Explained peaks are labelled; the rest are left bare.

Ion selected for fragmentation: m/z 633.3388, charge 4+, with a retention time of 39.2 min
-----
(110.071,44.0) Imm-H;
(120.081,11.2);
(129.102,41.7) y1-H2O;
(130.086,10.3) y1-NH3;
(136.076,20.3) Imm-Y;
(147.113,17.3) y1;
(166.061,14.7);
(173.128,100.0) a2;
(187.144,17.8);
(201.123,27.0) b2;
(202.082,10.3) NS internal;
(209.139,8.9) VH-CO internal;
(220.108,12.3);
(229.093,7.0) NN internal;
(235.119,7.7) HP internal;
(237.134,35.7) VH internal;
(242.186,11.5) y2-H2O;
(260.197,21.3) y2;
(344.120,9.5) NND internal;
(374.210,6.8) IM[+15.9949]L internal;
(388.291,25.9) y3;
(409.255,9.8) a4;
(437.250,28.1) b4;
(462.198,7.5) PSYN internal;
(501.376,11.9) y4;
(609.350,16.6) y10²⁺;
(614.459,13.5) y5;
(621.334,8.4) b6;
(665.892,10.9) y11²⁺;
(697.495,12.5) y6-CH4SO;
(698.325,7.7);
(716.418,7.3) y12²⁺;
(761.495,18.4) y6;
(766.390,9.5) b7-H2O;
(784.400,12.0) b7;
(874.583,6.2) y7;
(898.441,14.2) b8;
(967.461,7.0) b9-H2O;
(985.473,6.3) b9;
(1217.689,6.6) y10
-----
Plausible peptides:
#1 SIVHPSYNSNTLNNDIM[+15.9949]LIKLK, probability 0.99
Modifications: oxidation on M17
Chemical formula: C111H184N30O35S
Monoisotopic mass: 2529.3261 Da
Precursor mass error: -0.0 ppm
Backbone bonds with an ion: 16 of 21
From protein: Serine protease 1 (PRSS1, P00760)
Protein's organism: Bos taurus
Observed mass: 2529.326 Da
Residues the ladder does not order: S1-I2, V3-H4, P5-S6, N13-D15

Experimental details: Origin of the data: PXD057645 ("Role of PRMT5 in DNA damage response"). The sample material stems from Homo sapiens. The enzyme used for digestion was trypsin. Acquired on Orbitrap Exploris 240 with HCD.